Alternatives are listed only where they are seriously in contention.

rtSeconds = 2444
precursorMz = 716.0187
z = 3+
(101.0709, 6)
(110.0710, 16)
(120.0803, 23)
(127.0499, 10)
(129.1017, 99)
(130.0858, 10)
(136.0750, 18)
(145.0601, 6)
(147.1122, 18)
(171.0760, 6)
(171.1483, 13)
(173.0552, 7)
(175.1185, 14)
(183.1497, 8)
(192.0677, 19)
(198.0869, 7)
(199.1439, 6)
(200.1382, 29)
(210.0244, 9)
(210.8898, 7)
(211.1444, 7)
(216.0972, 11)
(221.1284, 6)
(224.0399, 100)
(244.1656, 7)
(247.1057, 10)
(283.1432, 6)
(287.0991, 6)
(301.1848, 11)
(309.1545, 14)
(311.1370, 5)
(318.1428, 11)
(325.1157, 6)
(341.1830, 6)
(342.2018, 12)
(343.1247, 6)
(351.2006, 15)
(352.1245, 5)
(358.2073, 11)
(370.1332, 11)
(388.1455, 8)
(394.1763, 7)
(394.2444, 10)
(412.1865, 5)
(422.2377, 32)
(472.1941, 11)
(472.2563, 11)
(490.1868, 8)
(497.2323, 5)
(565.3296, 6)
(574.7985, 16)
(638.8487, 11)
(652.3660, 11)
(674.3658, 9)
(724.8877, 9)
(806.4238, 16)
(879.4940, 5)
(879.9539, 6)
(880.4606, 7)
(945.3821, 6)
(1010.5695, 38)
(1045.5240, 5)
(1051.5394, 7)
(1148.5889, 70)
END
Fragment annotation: {"129.1017": "y1-H2O", "1148.5889": "y11", "120.0803": "immonium F", "147.1122": "y1", "136.0750": "immonium Y", "574.7985": "y11(2+)", "806.4238": "y15(2+)", "351.2006": "y3", "370.1332": "b4-H2O", "301.1848": "int. TAK", "638.8487": "y12(2+)", "652.3660": "y6", "130.0858": "y1-NH3", "724.8877": "y14(2+)", "674.3658": "y13(2+)", "388.1455": "b4", "173.0552": "b2", "880.4606": "y16(2+) 13C", "1051.5394": "y10", "394.1763": "int. TFY-H2O", "287.0991": "b3", "565.3296": "y5", "145.0601": "a2", "879.9539": "y16(2+)", "412.1865": "int. TFY", "879.4940": "y8", "497.2323": "int. PGDNL"}
Candidate peptides: {"GDNTFYTAKPGDNLSTIGFK": "99%"}
Chemical formula: C96H144N24O32
Calculated mass: 2145.0378 Da
Matched intensity: 46%
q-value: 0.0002
Measured neutral mass: 2145.034 Da

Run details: Enzymatic digestion was performed using trypsin. Spectrometer: Q Exactive HF.